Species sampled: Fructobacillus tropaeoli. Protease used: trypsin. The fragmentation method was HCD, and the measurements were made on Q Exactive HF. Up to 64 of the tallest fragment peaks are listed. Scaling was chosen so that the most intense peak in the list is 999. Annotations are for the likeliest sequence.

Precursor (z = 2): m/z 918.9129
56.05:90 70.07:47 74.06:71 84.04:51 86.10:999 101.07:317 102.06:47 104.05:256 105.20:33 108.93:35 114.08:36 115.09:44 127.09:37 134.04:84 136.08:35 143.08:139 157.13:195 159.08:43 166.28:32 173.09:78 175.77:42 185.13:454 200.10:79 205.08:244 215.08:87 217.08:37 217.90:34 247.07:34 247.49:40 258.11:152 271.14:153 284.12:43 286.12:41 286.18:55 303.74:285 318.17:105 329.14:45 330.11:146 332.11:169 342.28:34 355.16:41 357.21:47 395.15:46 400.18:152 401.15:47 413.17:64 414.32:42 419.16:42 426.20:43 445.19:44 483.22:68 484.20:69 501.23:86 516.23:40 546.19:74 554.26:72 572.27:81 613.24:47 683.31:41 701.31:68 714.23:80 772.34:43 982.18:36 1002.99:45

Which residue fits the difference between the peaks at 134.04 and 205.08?
A gap of 71.04 fits alanine (A), residue mass 71.04.

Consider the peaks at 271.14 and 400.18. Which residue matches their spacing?
The observed gap, 129.04, agrees with the residue mass of glutamate (E), 129.04.

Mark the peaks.
134.04 = y1+ +D; 205.08 = y2+ +A; 318.17 = y3+ +L; 143.08 = b2+ +AA; 271.14 = b3+ +Q; 400.18 = b4+ +E; 501.23 = b5+ +T; 572.27 = b6+ +A; 701.31 = b7+ +E; 483.22 = b5-H2O+; 484.20 = b5-NH3+; 554.26 = b6-H2O+; 115.09 = a2+; 157.13 = int(AL-CO); 173.09 = int(TA); 185.13 = int(AL); 200.10 = int(AQ); 217.08 = int(SE); 247.07 = int(DM); 258.11 = int(QE); 286.18 = int(TAL); 329.14 = int(AQE); 357.21 = int(TALA); 419.16 = int(DMTA); 445.19 = int(LSED); 74.06 = imm(T); 84.04 = imm(E-H2O); 86.10 = imm(L/I); 101.07 = imm(Q); 102.06 = imm(E); 104.05 = imm(M)

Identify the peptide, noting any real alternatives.
1) AAQETAEALSEDMTALAD 0.99

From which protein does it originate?
Aminotransferase (R53137_KAKDMLNK_00132, A0ABN9YIY2), residues 390 to 407.

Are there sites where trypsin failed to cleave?
There are none.

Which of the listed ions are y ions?
y1, y2 and y3.